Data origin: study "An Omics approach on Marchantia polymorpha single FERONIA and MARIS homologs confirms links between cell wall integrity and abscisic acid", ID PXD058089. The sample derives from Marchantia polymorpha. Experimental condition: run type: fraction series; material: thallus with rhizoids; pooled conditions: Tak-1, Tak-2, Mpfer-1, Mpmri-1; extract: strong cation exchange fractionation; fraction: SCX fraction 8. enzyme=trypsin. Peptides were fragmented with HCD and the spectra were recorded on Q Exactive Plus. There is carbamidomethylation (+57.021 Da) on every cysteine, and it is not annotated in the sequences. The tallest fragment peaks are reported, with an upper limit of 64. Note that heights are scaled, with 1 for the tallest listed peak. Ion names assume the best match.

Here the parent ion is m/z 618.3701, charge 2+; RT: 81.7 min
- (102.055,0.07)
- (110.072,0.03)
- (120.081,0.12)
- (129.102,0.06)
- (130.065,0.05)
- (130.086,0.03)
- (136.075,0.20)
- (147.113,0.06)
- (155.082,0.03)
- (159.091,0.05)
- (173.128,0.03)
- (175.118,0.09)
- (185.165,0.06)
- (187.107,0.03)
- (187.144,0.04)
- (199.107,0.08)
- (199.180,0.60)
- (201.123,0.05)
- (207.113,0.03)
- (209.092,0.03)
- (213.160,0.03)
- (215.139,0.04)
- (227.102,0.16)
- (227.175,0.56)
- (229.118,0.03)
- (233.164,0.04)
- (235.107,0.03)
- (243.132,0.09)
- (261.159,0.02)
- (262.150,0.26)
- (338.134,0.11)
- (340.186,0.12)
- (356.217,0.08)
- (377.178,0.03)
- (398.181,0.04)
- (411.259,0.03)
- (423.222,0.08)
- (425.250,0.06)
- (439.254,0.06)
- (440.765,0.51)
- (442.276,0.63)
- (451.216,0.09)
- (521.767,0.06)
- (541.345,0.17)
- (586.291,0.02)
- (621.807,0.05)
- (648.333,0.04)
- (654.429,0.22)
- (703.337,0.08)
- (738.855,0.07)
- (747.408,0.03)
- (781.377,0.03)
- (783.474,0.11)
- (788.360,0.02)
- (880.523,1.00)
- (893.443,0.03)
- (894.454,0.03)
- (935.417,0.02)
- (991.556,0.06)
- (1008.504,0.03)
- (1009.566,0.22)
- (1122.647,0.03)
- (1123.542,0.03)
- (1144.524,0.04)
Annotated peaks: 102.055 [immonium E], 155.082 [int. PG], 175.118 [y1], 185.165 [int. LV-CO], 199.107 [int. EP-CO], 199.180 [a2], 209.092 [int. EP-H2O], 213.160 [int. LV], 215.139 [int. LE-CO], 227.102 [int. EP], 227.175 [b2], 243.132 [int. LE], 340.186 [int. LEP], 356.217 [b3], 425.250 [y4-NH3], 439.254 [int. PELV], 440.765 [y8²⁺], 442.276 [y4], 541.345 [y5], 654.429 [y6], 783.474 [y7], 880.523 [y8], 991.556 [y9-H2O], 1009.566 [y9], 1122.647 [y10]
Candidate: ILEPELVPGLR, confident
Mods: none
Theoretical neutral mass: 1234.7285 Da
Precursor mass error: -2.3 ppm
Explained intensity: 71%
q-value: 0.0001
Neutral mass: 1234.726 Da
Order not shown by the fragments: P8-L10